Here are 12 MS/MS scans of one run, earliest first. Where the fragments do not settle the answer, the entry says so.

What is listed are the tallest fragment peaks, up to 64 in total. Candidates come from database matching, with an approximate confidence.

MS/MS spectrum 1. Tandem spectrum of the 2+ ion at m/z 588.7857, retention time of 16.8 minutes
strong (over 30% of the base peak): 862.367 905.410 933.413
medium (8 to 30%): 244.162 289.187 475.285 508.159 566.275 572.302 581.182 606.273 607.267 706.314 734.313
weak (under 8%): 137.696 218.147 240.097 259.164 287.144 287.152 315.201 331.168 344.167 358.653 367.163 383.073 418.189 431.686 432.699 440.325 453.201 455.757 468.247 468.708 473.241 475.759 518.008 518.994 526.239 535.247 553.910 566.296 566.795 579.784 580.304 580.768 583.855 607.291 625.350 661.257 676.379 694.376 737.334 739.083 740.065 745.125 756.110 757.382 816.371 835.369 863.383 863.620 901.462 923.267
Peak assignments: y2 = 244.16; y3 = 315.20; y5 = 572.30; y6^2 = 344.17; y7 = 816.37; b5 = 734.31; b6 = 862.37; b6^2 = 431.69; b5-H2O^2 = 358.65; a5 = 706.31; parent-H2O^2 = 579.78
Call: [+57.0215]-FREDEQAPK - 50% or other - 50%

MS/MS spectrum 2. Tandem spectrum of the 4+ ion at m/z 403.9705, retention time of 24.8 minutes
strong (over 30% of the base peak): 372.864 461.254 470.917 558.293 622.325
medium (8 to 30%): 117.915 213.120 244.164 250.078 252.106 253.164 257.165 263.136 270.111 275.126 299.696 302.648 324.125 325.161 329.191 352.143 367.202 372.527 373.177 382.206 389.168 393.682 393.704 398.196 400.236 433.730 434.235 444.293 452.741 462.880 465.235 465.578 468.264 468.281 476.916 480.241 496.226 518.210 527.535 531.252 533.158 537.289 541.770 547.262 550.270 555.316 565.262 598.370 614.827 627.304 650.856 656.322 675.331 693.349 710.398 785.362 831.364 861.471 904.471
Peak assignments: y3 = 329.19; y5 = 598.37; y5^2 = 299.70; y8^2 = 461.25; y9^2 = 558.29; y9^3 = 372.53; y10^2 = 614.83; y12^3 = 476.92; y4-NH3 = 468.26; y6-NH3 = 710.40; y8-NH3 = 904.47; y8-NH3^2 = 452.74; b4-H2O = 367.20; int. GHE = 324.13; int. H[+57.0215]GH = 389.17; int. H[+57.0215]GHE = 518.21
Call: AIEALH[+57.0215]GHELRPGR - 30% or other - 70%

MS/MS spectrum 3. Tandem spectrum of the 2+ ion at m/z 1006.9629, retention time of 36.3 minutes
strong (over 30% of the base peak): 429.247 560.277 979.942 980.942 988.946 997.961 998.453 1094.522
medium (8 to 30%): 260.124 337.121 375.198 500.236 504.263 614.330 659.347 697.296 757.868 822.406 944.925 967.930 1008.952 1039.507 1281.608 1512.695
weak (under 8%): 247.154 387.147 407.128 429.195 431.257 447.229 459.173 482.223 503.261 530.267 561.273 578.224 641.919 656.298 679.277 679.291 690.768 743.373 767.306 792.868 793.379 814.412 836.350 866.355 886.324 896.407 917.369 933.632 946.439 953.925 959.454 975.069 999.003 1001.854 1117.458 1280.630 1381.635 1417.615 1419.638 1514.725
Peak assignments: y4 = 429.25; y6 = 614.33; y7 = 743.37; y8 = 814.41; y11 = 1039.51; y16^2 = 792.87; b4 = 429.20; b5 = 500.24; b5-H2O = 482.22; parent-H2O^2 = 997.96; parent-NH3^2 = 998.45
Call: LAEDAPN[+0.9840]FDGPAAEGQPGQK - 45% or LAEDAPNFDGPAAEGQPGQK as its M+1 isotope - 35% or other - 20%

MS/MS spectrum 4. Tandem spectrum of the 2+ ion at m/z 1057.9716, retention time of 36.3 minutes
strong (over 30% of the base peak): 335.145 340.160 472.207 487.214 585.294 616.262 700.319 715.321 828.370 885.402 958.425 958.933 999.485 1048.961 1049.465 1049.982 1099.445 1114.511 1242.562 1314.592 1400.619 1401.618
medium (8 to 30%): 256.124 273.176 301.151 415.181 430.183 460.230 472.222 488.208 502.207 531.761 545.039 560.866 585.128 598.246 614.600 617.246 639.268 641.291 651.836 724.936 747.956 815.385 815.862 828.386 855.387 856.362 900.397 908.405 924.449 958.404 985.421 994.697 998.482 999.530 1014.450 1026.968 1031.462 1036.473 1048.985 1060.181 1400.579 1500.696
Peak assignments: y2 = 335.15; y3 = 472.21; y4 = 585.29; y5 = 700.32; y7 = 828.39; y8 = 885.40; y9 = 998.48; y11 = 1242.56; y13 = 1400.62; y18^2 = 958.43; b3 = 301.15; b5 = 487.21; b6 = 616.26; b7 = 715.32; y19-NH3^2 = 985.42; b4-H2O = 340.16; b6-H2O = 598.25; b9-H2O = 855.39; b11-H2O = 1099.45; parent-H2O^2 = 1048.96; parent-NH3^2 = 1049.47; int. GEEV = 415.18; y13 isotope = 1401.62
Call: [+57.0215]-AATGEEVSAEDLGGADLHC[+57.0215]R - 75% or other - 25%

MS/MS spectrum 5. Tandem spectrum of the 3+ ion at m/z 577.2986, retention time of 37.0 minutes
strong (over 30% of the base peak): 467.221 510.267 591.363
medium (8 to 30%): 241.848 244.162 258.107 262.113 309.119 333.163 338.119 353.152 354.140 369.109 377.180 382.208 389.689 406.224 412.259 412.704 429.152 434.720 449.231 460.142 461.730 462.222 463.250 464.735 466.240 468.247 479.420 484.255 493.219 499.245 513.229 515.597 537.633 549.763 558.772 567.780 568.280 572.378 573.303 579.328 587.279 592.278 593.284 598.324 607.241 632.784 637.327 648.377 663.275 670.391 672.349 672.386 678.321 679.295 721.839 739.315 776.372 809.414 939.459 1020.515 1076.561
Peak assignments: none
Call: unassigned

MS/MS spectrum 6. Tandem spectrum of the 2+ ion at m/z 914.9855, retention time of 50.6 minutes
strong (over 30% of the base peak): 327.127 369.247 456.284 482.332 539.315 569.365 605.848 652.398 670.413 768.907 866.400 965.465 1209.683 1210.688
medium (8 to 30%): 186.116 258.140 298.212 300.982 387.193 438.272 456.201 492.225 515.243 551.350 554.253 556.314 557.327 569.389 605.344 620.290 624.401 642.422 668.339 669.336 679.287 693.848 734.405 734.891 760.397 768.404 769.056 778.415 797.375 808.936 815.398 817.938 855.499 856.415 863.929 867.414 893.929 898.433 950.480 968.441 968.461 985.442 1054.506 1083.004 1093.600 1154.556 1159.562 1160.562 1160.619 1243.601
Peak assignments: y5 = 492.23; y6 = 620.29; y11 = 1159.56; b3 = 298.21; b4 = 369.25; b5 = 482.33; b6 = 569.37; b7 = 670.41; b12 = 1209.68; y3-H2O = 258.14; b6-H2O = 551.35; b7-H2O = 652.40; b11-NH3 = 1093.60; a7 = 642.42; int. PSQQVQ = 668.34; y11 isotope = 1160.56; b12 isotope = 1210.69
Call: LIAALSTPSQQVQESVAS - 90%
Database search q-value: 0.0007
Protein: Stalled ribosome sensor GCN1 (GCN1, Q92616)

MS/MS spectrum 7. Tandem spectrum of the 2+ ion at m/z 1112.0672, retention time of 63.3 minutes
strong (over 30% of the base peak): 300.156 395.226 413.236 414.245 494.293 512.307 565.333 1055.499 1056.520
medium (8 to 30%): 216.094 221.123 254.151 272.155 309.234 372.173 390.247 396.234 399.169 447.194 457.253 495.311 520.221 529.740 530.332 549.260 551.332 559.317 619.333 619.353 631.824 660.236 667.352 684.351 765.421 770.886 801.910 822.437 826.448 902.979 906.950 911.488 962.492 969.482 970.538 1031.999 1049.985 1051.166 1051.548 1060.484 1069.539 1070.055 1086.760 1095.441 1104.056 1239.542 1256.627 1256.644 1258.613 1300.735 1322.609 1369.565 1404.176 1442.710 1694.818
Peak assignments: y4 = 494.29; y5 = 565.33; y9 = 1055.50; y18^2 = 962.49; b2 = 300.16; b3 = 413.24; b4 = 512.31; b6 = 684.35; b10 = 1069.54; b3-H2O = 395.23; b7-H2O = 765.42; b8-H2O = 822.44; b10-H2O = 1051.55; a2 = 272.16
Call: [+57.0215]-EILVGDVGQTVDDPYATFVK - 40% or other - 60%

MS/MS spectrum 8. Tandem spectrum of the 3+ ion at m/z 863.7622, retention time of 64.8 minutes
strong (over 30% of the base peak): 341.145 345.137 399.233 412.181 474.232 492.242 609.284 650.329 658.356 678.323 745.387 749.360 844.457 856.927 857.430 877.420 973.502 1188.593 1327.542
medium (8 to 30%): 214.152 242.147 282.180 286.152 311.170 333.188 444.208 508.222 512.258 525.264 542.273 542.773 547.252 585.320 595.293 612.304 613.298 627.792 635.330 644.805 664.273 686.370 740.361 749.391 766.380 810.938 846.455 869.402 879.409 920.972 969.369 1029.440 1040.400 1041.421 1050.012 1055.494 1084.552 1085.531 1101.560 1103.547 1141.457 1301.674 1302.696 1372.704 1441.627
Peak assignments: y2 = 333.19; y5 = 658.36; y6 = 745.39; y7 = 844.46; y8 = 973.50; y9 = 1101.56; y10 = 1188.59; y11 = 1301.67; y12 = 1372.70; y15^2 = 856.93; b2 = 242.15; b4 = 492.24; b5 = 678.32; b6 = 749.36; b7 = 877.42; y9-H2O^2 = 542.27; y9-NH3^2 = 542.77; b3-H2O = 311.17; b4-H2O = 474.23; a2 = 214.15; a5 = 650.33; int. PQD = 341.15; int. SQE = 345.14; int. PQDA = 412.18; int. SQEV = 444.21; int. ASYW = 508.22; int. PQDAL = 525.26; y15^2 isotope = 857.43
Call: [+57.0215]-LASYWAQPQDALSQEVSPEVWK - 70% or other - 30%

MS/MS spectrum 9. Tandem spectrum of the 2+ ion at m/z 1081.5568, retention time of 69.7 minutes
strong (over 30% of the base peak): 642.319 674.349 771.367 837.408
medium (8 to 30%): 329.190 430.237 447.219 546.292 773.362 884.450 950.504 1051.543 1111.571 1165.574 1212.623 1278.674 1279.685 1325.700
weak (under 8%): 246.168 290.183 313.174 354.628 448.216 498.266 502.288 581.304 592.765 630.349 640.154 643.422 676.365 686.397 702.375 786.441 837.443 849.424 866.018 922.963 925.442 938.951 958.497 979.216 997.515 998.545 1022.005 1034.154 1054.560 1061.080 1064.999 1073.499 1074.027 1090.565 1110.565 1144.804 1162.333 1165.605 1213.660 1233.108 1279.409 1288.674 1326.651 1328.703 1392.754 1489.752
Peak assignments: y3 = 329.19; y4 = 430.24; y6 = 642.32; y7 = 771.37; y8 = 884.45; y9 = 997.52; y10 = 1054.56; y11 = 1111.57; y12 = 1212.62; y13 = 1325.70; y17^2 = 922.96; b3 = 447.22; b4 = 546.29; b5 = 674.35; b6 = 837.41; b7 = 950.50; b8 = 1051.54; b10 = 1165.57; b11 = 1278.67; b9-H2O = 1090.57; a2 = 290.18; b11 isotope = 1279.69
Call: [+57.0215]-FLEVQYLTGGLIEPDTPGR - 75% or other - 25%

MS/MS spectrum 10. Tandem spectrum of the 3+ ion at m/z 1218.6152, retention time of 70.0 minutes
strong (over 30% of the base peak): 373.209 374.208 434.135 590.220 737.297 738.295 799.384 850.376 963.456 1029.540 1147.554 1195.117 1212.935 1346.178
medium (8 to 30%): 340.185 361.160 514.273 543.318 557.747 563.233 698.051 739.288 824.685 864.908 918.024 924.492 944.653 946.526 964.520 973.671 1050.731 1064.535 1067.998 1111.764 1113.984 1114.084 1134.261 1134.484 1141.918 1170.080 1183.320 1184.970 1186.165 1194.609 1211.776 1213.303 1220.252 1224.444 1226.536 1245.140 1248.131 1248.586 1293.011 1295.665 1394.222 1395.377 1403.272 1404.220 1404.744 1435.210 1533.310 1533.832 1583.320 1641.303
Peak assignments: y3 = 373.21; y5 = 543.32; y14^2 = 799.38; y21^2 = 1194.61; y22^2 = 1245.14; y23^2 = 1295.67; y24^2 = 1346.18; b3 = 434.14; b5 = 590.22; b6 = 737.30; b7 = 850.38; b8 = 963.46; b17^2 = 964.52; b29^2 = 1641.30; y25-NH3^2 = 1394.22; b10-H2O = 1147.55; b11-H2O = 1248.59; parent-NH3^3 = 1212.94; int. EPL = 340.19; y21^2 isotope = 1195.12
Call: [+57.0215]-C[+57.0215]SEGVFLLTTTPRPVIVEPLEQLDDEDGLPEK - 40% or other - 60%

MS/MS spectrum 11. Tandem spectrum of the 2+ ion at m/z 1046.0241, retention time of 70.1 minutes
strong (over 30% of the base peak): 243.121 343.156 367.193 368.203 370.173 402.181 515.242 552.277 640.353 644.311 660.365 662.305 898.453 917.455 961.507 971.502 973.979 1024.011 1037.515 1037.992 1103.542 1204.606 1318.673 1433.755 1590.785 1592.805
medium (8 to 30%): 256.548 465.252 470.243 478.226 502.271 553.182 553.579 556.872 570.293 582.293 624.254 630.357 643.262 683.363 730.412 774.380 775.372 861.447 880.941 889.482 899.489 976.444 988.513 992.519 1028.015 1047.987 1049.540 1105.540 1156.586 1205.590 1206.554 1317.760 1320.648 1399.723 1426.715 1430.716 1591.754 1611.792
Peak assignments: none
Call: unidentified

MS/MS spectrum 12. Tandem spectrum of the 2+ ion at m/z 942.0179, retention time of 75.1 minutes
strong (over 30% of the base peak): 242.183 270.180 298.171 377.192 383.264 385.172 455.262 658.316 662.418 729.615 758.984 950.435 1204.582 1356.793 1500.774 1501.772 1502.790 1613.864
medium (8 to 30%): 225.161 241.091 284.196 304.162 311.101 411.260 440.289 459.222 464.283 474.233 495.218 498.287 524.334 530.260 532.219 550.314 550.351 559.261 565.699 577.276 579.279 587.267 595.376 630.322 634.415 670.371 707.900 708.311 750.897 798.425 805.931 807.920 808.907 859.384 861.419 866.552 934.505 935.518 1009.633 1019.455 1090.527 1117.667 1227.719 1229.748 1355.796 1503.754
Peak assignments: y4 = 577.28; y9 = 1090.53; y13 = 1500.77; y13^2 = 750.90; y14 = 1613.86; b2 = 270.18; b3 = 383.26; y4-H2O = 559.26; y14-H2O^2 = 798.43; b6-H2O = 662.42; a2 = 242.18; int. LPSL = 411.26; y13 isotope = 1501.77
Call: [+57.0215]-LVLPSLLAALEEESWR - 35% or other - 65%

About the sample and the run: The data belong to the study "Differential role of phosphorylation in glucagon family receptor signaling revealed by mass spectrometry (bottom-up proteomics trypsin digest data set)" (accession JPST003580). Sample: Homo sapiens. The sample: strain: FreeStyle 293-F; material: cells; treatment: biotinylated GCGR agonist; dose: 1 µM; time: 10 min. Protein digestion was performed with trypsin.